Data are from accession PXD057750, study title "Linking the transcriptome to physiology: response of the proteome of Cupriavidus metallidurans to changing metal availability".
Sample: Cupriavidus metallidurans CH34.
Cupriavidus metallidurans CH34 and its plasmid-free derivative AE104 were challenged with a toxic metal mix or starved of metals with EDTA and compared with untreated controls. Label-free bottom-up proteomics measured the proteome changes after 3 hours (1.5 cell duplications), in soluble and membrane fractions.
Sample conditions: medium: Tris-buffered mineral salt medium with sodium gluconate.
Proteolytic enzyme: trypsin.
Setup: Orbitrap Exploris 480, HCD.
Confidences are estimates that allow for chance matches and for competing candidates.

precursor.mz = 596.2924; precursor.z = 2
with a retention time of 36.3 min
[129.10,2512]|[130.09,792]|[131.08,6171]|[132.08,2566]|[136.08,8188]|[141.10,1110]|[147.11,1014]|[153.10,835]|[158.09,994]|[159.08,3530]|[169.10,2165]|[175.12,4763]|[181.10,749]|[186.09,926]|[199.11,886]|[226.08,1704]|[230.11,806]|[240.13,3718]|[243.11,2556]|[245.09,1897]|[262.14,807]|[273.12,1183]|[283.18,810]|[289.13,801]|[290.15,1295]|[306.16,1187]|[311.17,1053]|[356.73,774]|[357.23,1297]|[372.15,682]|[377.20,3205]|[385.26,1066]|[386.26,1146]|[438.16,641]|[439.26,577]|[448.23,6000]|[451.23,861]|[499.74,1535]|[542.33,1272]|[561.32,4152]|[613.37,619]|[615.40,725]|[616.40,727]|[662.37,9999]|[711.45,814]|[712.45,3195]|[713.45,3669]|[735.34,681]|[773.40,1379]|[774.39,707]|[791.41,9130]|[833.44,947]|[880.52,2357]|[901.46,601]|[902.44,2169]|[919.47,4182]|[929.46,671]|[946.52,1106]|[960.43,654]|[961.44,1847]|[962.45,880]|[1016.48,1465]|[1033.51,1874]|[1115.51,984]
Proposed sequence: SANQETLAAMR, confident
Molecular formula: C47H82N16O18S | Error: -0.9 ppm | Intensity explained: 53% | Bond coverage: 9 of 10 | Organism: Cupriavidus metallidurans | Precursor neutral mass: 1190.570 Da | Residues the ladder does not order: S1-A2
Peak annotations: 175.12 y1, 306.16 y2, 377.20 y3, 448.23 y4, 561.32 y5, 662.37 y6, 791.41 y7, 919.47 y8, 1033.51 y9, 159.08 b2, 273.12 b3, 158.09 y1-NH3, 289.13 y2-NH3, 773.40 y7-H2O, 774.39 y7-NH3, 901.46 y8-H2O, 902.44 y8-NH3, 451.23 y8-H2O²⁺, 1016.48 y9-NH3, 131.08 a2, 186.09 int AN, 243.11 int NQ, 372.15 int NQE